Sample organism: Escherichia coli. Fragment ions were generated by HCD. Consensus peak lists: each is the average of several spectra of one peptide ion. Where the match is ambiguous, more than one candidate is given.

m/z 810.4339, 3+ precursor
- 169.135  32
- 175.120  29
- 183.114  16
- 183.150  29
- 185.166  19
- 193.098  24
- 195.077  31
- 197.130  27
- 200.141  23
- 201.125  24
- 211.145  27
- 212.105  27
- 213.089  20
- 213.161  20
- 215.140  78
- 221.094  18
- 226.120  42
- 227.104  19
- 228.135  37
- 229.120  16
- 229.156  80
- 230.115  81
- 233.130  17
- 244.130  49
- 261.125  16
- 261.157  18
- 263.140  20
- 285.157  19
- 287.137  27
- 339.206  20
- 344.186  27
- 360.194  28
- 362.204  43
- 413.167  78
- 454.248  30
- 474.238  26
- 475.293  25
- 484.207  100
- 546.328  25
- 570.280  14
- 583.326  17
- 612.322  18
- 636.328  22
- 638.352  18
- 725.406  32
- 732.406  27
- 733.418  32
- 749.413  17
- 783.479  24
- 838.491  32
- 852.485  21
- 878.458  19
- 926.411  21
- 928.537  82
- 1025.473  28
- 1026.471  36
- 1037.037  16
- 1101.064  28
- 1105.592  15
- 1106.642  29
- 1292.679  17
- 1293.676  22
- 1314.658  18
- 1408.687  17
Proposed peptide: RAQGAQLILANGMNLELWFQR
P(correct): 90%
Other candidates: none
Formula: C108H173N33O29S; Calculated mass: 2428.2798 Da; Matched intensity: 10%; Bond coverage: 8 of 20
Explained peaks: [(838.491, "b8+"), (725.406, "b7+"), (175.120, "y1+"), (636.328, "y4+"), (878.458, "y6+"), (612.322, "b6+"), (749.413, "y5+"), (1105.592, "y8+")]